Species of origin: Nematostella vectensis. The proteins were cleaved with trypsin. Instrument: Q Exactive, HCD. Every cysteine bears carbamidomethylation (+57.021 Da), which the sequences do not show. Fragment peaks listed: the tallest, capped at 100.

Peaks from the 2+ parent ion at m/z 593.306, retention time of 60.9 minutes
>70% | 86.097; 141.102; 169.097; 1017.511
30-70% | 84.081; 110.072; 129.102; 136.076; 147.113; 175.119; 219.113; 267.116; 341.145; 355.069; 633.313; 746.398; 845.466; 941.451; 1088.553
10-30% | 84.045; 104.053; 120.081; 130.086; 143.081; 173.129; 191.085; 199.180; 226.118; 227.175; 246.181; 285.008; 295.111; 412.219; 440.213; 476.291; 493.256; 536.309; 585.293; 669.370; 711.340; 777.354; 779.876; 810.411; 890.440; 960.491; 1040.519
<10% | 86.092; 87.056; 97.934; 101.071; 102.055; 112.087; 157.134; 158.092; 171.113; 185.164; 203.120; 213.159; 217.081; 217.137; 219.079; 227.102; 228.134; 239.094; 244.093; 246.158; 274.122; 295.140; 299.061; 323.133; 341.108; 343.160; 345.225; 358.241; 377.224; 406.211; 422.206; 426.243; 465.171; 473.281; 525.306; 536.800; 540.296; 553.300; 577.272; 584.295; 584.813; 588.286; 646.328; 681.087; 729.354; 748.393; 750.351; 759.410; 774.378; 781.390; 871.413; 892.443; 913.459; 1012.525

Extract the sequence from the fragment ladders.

For the precursor at m/z 593.306 in charge state 2+, the neutral mass is 1184.597 Da.

Reading the y ions from the C-terminus, with water plus a proton (19.018) as the start:
y1 175.119: +156.101 = R
y2 246.158: +71.039 = A
y3 345.225: +99.067 = V
y4 473.281: +128.056 = Q
y5 633.313: +160.032 = C(+57.02)
y6 746.398: +113.085 = L/I
y7 845.466: +99.068 = V
y8 960.491: +115.025 = D
y9 1017.511: +57.020 = G
y10 1088.553: +71.042 = A
MH+ minus the last y ion: 97.05 = P

b ions, from the N-terminus, starting at a proton (1.007):
b2 169.097: +168.090 = a gap that could be A + P
b3 226.118: +57.021 = G
b4 341.145: +115.027 = D
b5 440.213: +99.068 = V
b6 553.300: +113.087 = L/I

Peptide: PAGDVICQVAR | calculated mass: 1184.597 Da. Caveat: nothing in these steps tells L from I.

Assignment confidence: 0.99
Annotation: 141.102 -> a2, 86.097 -> immonium L/I, 169.097 -> b2, 1017.511 -> y9, 341.145 -> b4, 746.398 -> y6, 1088.553 -> y10, 633.313 -> y5, 175.119 -> y1, 845.466 -> y7, 440.213 -> b5, 226.118 -> b3, 412.219 -> a5, 960.491 -> y8, 84.045 -> immonium Q-NH3, 473.281 -> y4, 274.122 -> int(IC), 246.158 -> y2, 171.113 -> int(VA), 343.160 -> int(AGDV), 323.133 -> b4-H2O, 213.159 -> int(VI), 525.306 -> a6, 185.164 -> int(VI-CO), 101.071 -> immonium Q, 244.093 -> int(AGD), 345.225 -> y3, 422.206 -> b5-H2O, 228.134 -> int(QV), 112.087 -> immonium R-NH3, 158.092 -> y1-NH3, 584.295 -> p-H2O 2+, 553.300 -> b6